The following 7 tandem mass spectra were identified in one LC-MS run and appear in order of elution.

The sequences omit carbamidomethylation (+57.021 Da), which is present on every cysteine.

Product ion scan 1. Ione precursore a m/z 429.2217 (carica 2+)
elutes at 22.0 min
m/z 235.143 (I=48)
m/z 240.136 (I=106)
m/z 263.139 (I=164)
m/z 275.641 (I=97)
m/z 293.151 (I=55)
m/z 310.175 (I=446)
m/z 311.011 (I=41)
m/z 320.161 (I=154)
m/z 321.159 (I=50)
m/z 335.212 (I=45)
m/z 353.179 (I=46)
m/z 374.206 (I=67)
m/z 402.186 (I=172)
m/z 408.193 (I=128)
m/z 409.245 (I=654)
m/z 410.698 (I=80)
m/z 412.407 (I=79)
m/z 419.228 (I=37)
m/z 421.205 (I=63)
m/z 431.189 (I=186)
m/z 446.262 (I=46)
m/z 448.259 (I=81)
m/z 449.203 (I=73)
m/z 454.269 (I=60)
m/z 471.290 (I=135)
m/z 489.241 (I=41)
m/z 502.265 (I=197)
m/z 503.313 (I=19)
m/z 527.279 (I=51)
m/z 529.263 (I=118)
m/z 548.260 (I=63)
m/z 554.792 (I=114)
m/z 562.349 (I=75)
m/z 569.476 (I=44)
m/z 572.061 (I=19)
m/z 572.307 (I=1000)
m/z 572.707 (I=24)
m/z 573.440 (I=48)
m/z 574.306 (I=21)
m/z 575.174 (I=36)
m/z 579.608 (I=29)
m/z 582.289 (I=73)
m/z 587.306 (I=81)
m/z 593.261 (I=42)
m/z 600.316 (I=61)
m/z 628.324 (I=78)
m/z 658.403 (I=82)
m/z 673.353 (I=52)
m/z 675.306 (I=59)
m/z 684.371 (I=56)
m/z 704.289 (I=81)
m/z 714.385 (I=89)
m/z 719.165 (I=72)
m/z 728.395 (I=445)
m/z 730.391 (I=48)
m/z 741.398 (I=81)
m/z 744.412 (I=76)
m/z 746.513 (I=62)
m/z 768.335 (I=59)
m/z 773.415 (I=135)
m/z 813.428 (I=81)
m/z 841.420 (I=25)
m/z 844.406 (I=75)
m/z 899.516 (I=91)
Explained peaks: 310.175 [y2] | 409.245 [y3] | 572.307 [y4] | 728.395 [y6] | 449.203 [b4] | 293.151 [y2-NH3] | 431.189 [b4-H2O] | 421.205 [a4] | 235.143 [int VY-CO] | 263.139 [int VY] | 320.161 [int GVY] | 419.228 [int GVYV]
Leading candidate: EGVYVYK - highly likely, 95%
Molecular formula: C41H60N8O12
Monoisotopic mass: 856.4331 Da
Precursor mass error: -4.9 ppm
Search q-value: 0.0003

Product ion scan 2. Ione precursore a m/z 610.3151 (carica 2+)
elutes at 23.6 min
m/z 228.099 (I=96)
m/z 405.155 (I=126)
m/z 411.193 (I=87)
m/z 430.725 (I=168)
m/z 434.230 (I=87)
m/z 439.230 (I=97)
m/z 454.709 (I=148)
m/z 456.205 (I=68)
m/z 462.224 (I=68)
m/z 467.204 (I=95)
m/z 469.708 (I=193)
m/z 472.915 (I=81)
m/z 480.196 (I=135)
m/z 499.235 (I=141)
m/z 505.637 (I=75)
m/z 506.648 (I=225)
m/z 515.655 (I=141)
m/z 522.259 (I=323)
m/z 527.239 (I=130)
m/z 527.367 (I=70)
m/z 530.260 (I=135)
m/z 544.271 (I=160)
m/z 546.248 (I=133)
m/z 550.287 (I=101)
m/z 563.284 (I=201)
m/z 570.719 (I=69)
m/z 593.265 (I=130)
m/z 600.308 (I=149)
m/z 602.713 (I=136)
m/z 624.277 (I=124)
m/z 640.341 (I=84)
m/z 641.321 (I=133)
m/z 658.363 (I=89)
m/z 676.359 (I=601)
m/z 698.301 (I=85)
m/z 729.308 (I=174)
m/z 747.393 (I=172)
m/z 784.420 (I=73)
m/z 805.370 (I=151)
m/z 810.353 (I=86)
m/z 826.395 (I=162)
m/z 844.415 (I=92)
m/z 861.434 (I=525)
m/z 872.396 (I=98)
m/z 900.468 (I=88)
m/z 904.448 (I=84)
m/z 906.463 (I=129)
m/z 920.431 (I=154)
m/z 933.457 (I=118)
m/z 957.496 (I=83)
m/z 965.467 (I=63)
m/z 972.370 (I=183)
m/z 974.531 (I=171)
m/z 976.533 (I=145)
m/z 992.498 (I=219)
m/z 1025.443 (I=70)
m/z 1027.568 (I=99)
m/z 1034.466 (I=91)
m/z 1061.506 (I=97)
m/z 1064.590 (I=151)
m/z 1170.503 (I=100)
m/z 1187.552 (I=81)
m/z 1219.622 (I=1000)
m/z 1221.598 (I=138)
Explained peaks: 462.224 [y4] | 563.284 [y5] | 676.359 [y6] | 747.393 [y7] | 861.434 [y8] | 974.531 [y9] | 544.271 [b6] | 546.248 [y5-NH3] | 658.363 [y6-H2O] | 844.415 [y8-NH3] | 957.496 [y9-NH3] | 1027.568 [y10-H2O] | 228.099 [b3-H2O] | 456.205 [b5-NH3] | 527.239 [b6-NH3] | 640.341 [b7-NH3] | 1219.622 [prec]
Leading candidate: SSAINALTNNSK - almost certain, 99%
Molecular formula: C49H86N16O20
Monoisotopic mass: 1218.6204 Da
Precursor mass error: -3.9 ppm
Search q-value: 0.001

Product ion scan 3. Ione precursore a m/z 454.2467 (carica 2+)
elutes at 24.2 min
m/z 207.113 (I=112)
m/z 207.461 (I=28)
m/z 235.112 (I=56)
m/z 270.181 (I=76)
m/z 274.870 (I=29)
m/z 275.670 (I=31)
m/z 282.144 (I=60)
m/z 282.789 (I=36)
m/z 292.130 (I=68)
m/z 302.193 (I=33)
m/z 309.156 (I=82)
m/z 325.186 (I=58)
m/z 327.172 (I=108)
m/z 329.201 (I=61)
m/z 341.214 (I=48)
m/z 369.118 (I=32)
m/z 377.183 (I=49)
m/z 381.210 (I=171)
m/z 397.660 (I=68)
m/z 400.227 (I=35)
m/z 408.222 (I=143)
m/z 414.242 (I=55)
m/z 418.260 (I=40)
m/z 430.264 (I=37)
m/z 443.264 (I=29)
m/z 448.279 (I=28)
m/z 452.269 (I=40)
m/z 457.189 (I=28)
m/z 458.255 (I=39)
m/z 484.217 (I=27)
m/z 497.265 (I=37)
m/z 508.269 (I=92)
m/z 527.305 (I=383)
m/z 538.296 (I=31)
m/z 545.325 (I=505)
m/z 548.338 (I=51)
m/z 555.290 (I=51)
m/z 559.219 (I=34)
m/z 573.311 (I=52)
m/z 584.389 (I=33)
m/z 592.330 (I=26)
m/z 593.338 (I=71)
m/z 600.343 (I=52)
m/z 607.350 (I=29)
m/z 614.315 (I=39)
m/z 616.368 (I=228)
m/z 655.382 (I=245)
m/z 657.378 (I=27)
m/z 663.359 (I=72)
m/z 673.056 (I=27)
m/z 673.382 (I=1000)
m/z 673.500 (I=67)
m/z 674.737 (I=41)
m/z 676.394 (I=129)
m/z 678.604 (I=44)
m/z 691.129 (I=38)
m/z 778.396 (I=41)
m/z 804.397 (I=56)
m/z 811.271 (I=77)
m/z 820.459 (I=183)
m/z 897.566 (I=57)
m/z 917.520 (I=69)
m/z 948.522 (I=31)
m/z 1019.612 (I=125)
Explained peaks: 448.279 [y4] | 545.325 [y5] | 616.368 [y6] | 673.382 [y7] | 820.459 [y8] | 235.112 [b2] | 292.130 [b3] | 430.264 [y4-H2O] | 655.382 [y7-H2O] | 207.113 [a2]
Leading candidate: SFGAPTVTK - almost certain, 99%
Molecular formula: C41H66N10O13
Monoisotopic mass: 906.4811 Da
Precursor mass error: -2.5 ppm
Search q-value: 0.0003

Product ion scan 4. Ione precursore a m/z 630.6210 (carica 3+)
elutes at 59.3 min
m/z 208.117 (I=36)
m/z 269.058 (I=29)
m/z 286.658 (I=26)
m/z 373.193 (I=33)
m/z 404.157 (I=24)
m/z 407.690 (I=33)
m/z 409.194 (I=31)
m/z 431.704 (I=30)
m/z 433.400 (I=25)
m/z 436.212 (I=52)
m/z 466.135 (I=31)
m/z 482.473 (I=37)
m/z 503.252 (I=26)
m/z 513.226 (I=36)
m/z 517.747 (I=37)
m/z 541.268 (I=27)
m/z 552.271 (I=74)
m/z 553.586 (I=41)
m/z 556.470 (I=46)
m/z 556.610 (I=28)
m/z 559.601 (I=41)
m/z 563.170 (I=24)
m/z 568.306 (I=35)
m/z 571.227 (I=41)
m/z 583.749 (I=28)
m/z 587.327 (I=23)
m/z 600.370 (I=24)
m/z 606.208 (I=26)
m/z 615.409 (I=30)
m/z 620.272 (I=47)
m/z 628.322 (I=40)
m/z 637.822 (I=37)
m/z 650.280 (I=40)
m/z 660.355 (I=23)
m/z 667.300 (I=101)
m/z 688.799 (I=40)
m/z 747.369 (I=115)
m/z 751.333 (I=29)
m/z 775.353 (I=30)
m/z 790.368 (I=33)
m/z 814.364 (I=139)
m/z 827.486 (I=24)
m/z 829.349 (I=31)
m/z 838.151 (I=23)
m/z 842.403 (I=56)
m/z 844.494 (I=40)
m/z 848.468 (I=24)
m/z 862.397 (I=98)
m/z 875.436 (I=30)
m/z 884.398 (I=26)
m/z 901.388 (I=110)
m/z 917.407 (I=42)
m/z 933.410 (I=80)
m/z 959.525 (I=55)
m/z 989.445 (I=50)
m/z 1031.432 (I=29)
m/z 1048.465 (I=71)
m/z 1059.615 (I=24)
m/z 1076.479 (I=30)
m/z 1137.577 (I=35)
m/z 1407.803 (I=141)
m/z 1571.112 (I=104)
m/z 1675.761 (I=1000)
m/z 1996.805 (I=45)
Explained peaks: 552.271 [y4] | 667.300 [y5] | 814.364 [y6] | 407.690 [y6²⁺] | 901.388 [y7] | 1048.465 [y8] | 1675.761 [y14] | 842.403 [b8] | 989.445 [b9] | 1076.479 [b10] | 650.280 [y5-NH3] | 1031.432 [y8-NH3] | 541.268 [int PTREG]
Leading candidate: DVPTREGSFSFDDYVR - highly likely, 90%
Molecular formula: C83H120N22O29
Monoisotopic mass: 1888.8592 Da
Precursor mass error: -9.5 ppm
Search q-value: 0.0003

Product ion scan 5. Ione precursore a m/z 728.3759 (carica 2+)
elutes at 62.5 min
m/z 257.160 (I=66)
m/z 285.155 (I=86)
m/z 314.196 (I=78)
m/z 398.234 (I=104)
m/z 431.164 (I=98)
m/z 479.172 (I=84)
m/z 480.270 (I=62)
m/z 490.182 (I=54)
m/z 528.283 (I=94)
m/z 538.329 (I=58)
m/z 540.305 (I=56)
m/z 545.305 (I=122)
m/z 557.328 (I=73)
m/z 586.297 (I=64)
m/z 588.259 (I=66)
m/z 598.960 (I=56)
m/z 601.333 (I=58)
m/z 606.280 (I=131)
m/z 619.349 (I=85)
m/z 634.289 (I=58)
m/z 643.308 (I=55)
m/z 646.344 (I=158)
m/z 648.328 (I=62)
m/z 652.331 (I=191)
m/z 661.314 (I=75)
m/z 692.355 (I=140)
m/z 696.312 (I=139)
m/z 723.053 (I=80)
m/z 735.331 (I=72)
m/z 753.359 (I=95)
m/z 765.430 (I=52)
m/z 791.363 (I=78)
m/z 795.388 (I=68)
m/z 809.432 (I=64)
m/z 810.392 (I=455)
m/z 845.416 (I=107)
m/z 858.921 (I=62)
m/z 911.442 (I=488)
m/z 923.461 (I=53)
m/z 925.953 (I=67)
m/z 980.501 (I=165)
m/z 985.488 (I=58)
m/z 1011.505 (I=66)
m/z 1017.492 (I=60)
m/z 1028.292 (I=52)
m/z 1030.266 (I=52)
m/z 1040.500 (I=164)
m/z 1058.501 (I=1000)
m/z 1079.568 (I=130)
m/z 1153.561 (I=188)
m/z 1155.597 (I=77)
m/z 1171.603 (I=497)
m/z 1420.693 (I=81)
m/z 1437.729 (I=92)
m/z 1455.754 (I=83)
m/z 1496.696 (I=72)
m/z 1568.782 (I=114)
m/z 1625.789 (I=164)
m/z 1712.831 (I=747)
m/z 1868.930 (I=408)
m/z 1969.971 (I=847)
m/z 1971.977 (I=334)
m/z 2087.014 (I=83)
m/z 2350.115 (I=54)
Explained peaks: 480.270 [y4] | 652.331 [y6] | 753.359 [y7] | 810.392 [y8] | 911.442 [y9] | 1058.501 [y10] | 1171.603 [y11] | 586.297 [y11²⁺] | 285.155 [b3] | 398.234 [b4] | 545.305 [b5] | 646.344 [b6] | 1040.500 [y10-H2O] | 1153.561 [y11-H2O] | 528.283 [b5-NH3] | 257.160 [a3]
Leading candidate: GNLIFTGTGDGYLK - highly likely, 90%
Molecular formula: C66H102N16O21
Monoisotopic mass: 1454.7405 Da
Precursor mass error: -2.3 ppm
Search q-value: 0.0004
Likely also present: VITGVSGGEFGVVGKVEAYDAK (3+, m/z 728.04): 557.328 [b6] | 696.312 [y6] | 795.388 [y7] | 980.501 [y9] | 1079.568 [y10] | 1568.782 [y15] | 1712.831 [y17] | 1868.930 [y19] | 1969.971 [y20]

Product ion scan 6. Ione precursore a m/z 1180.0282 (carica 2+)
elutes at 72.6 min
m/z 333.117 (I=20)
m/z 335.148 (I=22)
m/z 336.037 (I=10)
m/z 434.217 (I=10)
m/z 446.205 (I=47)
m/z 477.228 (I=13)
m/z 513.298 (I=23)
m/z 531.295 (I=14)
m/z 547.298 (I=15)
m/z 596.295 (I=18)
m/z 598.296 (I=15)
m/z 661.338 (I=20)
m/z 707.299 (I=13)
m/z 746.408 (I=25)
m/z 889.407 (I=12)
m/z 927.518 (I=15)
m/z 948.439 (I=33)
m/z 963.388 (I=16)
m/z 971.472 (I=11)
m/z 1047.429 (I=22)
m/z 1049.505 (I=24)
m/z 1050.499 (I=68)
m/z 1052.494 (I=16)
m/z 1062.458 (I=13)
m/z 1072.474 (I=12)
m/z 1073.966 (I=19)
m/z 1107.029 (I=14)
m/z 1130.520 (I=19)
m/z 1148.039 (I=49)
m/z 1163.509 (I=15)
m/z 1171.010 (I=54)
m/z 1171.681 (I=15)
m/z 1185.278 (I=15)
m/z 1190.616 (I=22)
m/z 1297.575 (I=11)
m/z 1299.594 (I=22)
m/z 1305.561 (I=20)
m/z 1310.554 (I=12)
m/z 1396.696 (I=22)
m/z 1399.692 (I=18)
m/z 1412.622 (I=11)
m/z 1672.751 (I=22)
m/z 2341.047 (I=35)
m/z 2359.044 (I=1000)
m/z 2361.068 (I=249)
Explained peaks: 335.148 [y2] | 434.217 [y3] | 547.298 [y4] | 746.408 [y6] | 948.439 [y8] | 1049.505 [y9] | 1396.696 [y12] | 333.117 [b4] | 446.205 [b5] | 963.388 [b9] | 1062.458 [b10] | 1163.509 [b11] | 1310.554 [b12] | 1148.039 [prec-CH4SO²⁺]
Leading candidate: M[+15.9949]GAGIIECDVTFTSDQALVCR - highly likely, 90%
Molecular formula: C97H159N27O35S3
Monoisotopic mass: 2358.0654 Da
Precursor mass error: -10.0 ppm
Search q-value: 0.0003

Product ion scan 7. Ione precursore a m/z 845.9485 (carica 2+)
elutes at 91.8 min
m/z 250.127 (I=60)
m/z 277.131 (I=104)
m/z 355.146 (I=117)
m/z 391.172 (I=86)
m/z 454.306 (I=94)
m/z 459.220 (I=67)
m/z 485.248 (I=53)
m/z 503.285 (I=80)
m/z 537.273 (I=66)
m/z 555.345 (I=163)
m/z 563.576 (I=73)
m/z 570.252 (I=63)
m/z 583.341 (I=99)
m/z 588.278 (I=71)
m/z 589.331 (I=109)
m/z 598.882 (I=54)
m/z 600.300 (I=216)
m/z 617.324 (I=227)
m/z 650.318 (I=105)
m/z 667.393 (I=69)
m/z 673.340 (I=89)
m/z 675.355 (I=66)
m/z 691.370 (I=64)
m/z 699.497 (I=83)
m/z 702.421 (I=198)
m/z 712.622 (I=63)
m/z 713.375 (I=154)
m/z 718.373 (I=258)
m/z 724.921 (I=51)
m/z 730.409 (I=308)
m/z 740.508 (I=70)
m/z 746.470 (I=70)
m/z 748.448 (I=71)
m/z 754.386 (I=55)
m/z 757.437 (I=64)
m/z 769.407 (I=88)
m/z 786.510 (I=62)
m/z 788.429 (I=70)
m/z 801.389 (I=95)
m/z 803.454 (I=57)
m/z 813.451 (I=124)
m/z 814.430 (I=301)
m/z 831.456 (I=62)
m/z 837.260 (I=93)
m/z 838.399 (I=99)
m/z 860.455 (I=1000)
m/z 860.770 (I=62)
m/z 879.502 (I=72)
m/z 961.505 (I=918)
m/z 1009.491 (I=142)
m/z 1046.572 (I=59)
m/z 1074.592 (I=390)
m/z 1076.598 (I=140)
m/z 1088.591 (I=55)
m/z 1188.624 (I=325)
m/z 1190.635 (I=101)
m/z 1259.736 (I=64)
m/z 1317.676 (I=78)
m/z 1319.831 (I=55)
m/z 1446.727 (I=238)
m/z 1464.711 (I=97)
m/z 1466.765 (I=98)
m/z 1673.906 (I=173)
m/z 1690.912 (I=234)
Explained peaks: 650.318 [y5] | 860.455 [y7] | 961.505 [y8] | 1074.592 [y9] | 1188.624 [y10] | 1317.676 [y11] | 503.285 [b4] | 617.324 [b5] | 730.409 [b6] | 831.456 [b7] | 485.248 [y4-H2O] | 1446.727 [y12-H2O] | 600.300 [b5-NH3] | 713.375 [b6-NH3] | 813.451 [b7-H2O] | 814.430 [b7-NH3] | 589.331 [a5] | 1690.912 [prec]
Leading candidate: ILFENLTPLFAQER - highly likely, 90%
Molecular formula: C79H123N19O22
Monoisotopic mass: 1689.9090 Da
Precursor mass error: -15.7 ppm
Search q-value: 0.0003

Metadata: The peptides come from proteins digested with trypsin. Spectra were acquired on timsTOF Pro.